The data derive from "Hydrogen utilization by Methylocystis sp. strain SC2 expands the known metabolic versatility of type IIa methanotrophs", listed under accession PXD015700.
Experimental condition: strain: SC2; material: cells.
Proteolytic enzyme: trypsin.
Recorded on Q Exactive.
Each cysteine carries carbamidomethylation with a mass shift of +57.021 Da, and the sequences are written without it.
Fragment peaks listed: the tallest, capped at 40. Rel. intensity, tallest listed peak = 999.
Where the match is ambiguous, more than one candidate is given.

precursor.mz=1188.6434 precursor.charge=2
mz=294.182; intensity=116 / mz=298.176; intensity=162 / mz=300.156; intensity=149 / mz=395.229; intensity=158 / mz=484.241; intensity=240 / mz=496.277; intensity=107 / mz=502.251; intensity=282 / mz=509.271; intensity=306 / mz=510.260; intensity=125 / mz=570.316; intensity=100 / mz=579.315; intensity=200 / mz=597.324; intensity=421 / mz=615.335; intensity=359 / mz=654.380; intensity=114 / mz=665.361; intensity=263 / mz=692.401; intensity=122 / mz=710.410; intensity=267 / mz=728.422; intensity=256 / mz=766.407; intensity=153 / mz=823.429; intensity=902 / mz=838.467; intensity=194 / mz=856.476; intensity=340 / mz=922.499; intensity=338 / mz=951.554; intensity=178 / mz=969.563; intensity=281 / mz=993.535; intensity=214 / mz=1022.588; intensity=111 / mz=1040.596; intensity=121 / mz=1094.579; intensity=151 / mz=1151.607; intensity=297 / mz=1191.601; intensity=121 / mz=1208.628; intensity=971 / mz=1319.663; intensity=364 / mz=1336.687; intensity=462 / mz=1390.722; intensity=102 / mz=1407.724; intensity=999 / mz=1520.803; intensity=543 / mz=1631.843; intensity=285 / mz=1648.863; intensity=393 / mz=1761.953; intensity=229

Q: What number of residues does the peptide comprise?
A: Its length is 24 residues.

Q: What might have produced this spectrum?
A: TTLADLLQLAQGGTAVGTGVNTFK
Posterior probability: 0.99

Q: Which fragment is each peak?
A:
294.182	y2
298.176	b3-H2O
300.156	int(LAD)
395.229	y3
484.241	b5-H2O
502.251	b5
509.271	y4
597.324	b6-H2O
615.335	b6
665.361	y6
710.410	b7-H2O
728.422	b7
766.407	y7
823.429	y8
838.467	b8-H2O
856.476	b8
922.499	y9
951.554	b9-H2O
969.563	b9
993.535	y10
1022.588	b10-H2O
1040.596	b10
1094.579	y11
1151.607	y12
1191.601	y13-NH3
1208.628	y13
1319.663	y14-NH3
1336.687	y14
1407.724	y15
1520.803	y16
1631.843	y17-NH3
1648.863	y17
1761.953	y18

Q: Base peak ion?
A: That peak, m/z 1407.724, is y15: the last 15 residues (AQGGTAVGTGVNTFK), charge 1+.